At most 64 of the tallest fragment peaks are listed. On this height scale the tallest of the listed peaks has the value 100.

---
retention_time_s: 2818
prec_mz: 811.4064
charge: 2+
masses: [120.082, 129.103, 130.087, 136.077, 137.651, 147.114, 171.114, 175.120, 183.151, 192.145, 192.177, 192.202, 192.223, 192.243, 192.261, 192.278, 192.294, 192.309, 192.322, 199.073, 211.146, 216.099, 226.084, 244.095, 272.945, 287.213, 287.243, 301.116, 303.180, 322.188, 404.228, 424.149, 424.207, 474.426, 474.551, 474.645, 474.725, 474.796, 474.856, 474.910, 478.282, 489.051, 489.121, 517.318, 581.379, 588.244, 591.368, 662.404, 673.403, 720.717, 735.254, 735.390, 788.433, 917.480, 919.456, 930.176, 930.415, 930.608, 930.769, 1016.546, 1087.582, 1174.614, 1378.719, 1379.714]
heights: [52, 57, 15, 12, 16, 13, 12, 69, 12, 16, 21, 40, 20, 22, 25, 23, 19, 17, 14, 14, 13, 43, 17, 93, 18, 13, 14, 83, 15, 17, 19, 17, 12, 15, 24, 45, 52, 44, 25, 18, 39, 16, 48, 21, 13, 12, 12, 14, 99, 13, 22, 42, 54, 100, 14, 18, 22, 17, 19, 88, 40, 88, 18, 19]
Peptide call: NEGFSAVEDGVLTQR, probability 99%
Molecular formula: C68H108N20O26 | Matched intensity: 49% | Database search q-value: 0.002 | Source protein: Structure-specific endonuclease subunit SLX4 (SLX4, Q8IY92) | Residues: 723-737 | Termini: one end was not made by the enzyme
Fragment assignments: 120.082 = immonium F; 171.114 = internal AV; 175.120 = y1; 216.099 = a2; 226.084 = b2-H2O; 244.095 = b2; 301.116 = b3; 303.180 = y2; 404.228 = y3; 517.318 = y4; 588.244 = b6-H2O; 673.403 = y6; 788.433 = y7; 917.480 = y8; 1016.546 = y9; 1087.582 = y10; 1174.614 = y11; 1378.719 = y13; 1379.714 = y13 isotope

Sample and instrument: Species sampled: Homo sapiens. Experimental condition: strain: HEK293T; material: cells; treatment: mitomycin C; dose: 100 ng/ml; time: 24 h; extract: tandem affinity purification (streptavidin and S-protein beads). Digested with trypsin. MS/MS on Q Exactive, fragmentation by HCD.